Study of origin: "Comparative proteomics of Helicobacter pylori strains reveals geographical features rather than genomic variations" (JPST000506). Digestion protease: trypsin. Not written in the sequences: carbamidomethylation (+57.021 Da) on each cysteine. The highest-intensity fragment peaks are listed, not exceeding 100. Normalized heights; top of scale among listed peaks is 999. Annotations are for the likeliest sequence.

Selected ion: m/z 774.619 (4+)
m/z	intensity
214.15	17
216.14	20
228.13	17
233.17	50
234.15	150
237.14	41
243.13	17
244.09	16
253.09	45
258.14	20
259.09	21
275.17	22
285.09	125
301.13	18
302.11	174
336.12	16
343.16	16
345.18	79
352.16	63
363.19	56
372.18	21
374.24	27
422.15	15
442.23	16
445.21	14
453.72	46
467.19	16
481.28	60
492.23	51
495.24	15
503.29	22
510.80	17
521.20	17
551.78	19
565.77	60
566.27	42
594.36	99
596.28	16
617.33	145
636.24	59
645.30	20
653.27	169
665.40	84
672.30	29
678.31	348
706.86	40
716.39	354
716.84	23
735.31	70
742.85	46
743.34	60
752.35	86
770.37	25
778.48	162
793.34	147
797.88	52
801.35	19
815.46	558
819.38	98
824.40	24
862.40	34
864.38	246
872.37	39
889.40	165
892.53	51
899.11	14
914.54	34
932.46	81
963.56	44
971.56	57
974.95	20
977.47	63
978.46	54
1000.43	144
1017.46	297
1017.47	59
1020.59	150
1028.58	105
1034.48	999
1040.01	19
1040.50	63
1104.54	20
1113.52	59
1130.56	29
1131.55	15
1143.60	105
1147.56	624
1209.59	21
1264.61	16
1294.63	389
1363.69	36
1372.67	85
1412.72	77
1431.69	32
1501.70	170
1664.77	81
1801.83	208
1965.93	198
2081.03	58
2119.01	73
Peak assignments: {"y2 +SK": 234.15, "y3 +E": 363.19, "y4 +E": 492.23, "y5 +W": 678.31, "y6 +D": 793.34, "y7 +A": 864.38, "y8 +L": 977.47, "y9 +G": 1034.48, "y10 +I": 1147.56, "y11 +F": 1294.63, "y12 +H": 1431.69, "y13^2+ +Y": 797.88, "y14^2+ +E": 862.40, "y16 +LE": 1965.93, "y17^2+ +I": 1040.01, "y22^3+": 899.11, "b2 +WD": 302.11, "b5 +VHD": 653.27, "b7 +VH": 889.40, "b7^2+": 445.21, "b8 +Q": 1017.46, "b9^2+ +I": 565.77, "b11 +LE": 1372.67, "b12 +E": 1501.70, "b13 +Y": 1664.77, "b14 +H": 1801.83, "b15^2+ +F": 974.95, "b17 +IG": 2119.01, "b20^2+ +LAD": 1209.59, "y2-H2O": 216.14, "y3-H2O": 345.18, "b8-NH3": 1000.43, "b9-NH3": 1113.52, "b12-NH3^2+": 742.85, "int. VH": 237.14, "int. LE": 243.13, "int. HD": 253.09, "int. EE": 259.09, "int. YH": 301.13, "int. DVH": 352.16, "int. LEE": 372.18, "int. DVHD": 467.19}
Likeliest peptide: WDVHDVHQILEEYHFIGLADWEESK
ID confidence: high, 99%
Elemental formula: C143H199N35O43
Monoisotopic mass: 3094.4461 Da
Intensity explained: 60%
Backbone bonds with an ion: 19 of 24
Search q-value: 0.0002
From protein: Pyruvate kinase (RGC53_04465, A0AAW8XEB6)
Observed mass: 3094.447 Da
Order taken from the database: W1-D2, H4-D5, V6-H7, L10-E11, S24-K25